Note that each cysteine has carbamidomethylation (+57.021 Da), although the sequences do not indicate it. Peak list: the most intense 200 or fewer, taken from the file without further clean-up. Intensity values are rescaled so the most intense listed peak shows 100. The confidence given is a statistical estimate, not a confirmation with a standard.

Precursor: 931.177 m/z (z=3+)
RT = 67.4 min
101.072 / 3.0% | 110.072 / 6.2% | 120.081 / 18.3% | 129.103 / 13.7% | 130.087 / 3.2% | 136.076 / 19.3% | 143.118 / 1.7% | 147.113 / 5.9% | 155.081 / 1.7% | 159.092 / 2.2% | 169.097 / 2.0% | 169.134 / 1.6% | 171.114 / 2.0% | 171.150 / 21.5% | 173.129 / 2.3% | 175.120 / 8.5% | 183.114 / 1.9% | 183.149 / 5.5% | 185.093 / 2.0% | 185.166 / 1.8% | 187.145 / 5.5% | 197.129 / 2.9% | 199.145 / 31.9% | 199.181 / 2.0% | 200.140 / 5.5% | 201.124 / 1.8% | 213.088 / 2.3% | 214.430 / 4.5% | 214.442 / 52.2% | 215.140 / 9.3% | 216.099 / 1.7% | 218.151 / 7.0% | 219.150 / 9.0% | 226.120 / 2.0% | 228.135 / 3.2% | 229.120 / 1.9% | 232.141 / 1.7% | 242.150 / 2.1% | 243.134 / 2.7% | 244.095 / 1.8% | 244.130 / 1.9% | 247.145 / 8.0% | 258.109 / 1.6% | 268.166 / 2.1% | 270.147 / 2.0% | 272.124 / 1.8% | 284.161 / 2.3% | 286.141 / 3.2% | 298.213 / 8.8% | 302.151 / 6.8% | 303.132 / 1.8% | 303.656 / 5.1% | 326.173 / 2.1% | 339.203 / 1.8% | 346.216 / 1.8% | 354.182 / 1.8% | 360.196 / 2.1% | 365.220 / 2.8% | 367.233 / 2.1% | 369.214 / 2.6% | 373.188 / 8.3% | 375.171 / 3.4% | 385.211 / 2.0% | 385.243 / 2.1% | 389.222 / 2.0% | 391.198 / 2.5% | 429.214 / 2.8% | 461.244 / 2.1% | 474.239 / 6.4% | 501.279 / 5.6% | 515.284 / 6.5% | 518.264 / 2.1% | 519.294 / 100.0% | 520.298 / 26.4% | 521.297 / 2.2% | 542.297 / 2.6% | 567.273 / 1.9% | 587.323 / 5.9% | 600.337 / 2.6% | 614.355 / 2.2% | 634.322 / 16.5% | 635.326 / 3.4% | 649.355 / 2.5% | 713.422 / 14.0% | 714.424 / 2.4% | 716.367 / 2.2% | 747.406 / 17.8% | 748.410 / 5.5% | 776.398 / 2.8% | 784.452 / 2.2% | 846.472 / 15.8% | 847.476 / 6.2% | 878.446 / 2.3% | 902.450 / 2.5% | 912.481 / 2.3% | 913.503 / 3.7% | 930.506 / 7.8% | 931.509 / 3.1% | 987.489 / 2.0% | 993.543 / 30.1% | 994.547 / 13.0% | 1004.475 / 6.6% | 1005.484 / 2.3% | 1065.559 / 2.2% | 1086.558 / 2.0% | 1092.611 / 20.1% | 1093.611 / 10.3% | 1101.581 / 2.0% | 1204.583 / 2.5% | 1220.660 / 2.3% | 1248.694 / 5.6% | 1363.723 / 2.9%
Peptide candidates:
- VVVSTNIAETSLTIDGVVFVIDPGFAK - 99%
Elemental formula: C128H207N29O40 | Cleavages seen: 19 of 26 | Observed mass: 2790.509 Da | Order not fixed by the main ion series: T5-N6, T10-S11, L12-I14, G16-V17, P23-G24
Explained peaks:
mz,ion
120.08,immonium F
129.10,y1-18
130.09,y1-17
147.11,y1
155.08,internal-PG
171.15,a2
183.11,y3^2
185.09,internal-DP-28
187.15,internal-LT-28
197.13,internal-LT-18
199.15,b2
200.14,y2-18
201.12,y2-17
213.09,internal-DP
215.14,internal-LT
216.10,internal-TN
218.15,y2
219.15,internal-VF-28
228.14,internal-NI
229.12,internal-ID
247.15,internal-VF
272.12,internal-DGV
286.14,internal-IDG
298.21,b3
302.15,internal-PGF
303.13,internal-STN
326.17,internal-IDP
346.22,internal-VVF
365.22,y3
367.23,b4-18
373.19,internal-PGFA
385.21,internal-IDGV
385.24,b4
519.29,y5
520.30,y5 isotope
521.30,y5 2nd isotope
600.34,b6
634.32,y6
635.33,y6 isotope
713.42,b7
714.42,b7 isotope
747.41,y7
748.41,y7 isotope
784.45,b8
846.47,y8
847.48,y8 isotope
913.50,b9
993.54,y9
994.55,y9 isotope
1092.61,y10
1093.61,y10 isotope
1101.58,b11
1248.69,y12
1363.72,y13

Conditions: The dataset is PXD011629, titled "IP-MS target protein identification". Experimental condition: material: SDS-PAGE gel band of immunoprecipitate; treatment: immunoprecipitation with monoclonal antibody; extract: antibody pull-down, in-gel digest. The digest was prepared with trypsin. MS2 fragmentation method: HCD.